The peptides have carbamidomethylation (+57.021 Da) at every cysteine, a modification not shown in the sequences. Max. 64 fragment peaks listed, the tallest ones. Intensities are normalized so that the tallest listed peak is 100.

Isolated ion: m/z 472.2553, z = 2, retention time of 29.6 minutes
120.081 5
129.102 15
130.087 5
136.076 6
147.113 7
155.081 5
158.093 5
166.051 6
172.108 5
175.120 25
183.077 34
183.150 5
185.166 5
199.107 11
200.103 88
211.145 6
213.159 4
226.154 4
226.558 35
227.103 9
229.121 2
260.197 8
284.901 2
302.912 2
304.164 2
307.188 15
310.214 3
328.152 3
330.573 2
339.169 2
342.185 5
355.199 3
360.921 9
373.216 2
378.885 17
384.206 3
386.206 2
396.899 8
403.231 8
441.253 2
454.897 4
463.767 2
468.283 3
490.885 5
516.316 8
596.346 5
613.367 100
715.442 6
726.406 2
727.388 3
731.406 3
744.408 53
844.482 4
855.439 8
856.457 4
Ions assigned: y1-17 158.093, a2 172.108, y1 175.120, b2-17 183.077, internal-PI-28 183.150, internal-IV-28 185.166, b2 200.103, internal-PI 211.145, internal-IV 213.159, y2 304.164, y5^2 307.188, internal-PIV 310.214, internal-MPI 342.185, y3-17 386.206, y3 403.231, internal-MPIV 441.253, y4 516.316, y5-17 596.346, y5 613.367, y6-18 726.406, y6-17 727.388, y6 744.408, y7-17 855.439
Peptide: AQMPIVER (confident, 99%)
Chemical formula: C40H70N12O12S
Error: +0.4 ppm
Cleavages seen: 6 of 7
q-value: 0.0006
Precursor neutral mass: 942.496 Da
Residues the ladder does not order: A1-Q2

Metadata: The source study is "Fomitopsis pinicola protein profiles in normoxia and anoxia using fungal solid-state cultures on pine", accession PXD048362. The sample was taken from Fomitopsis pinicola. Proteins were cut into peptides with trypsin. Mass spectrometer: Orbitrap Exploris 480.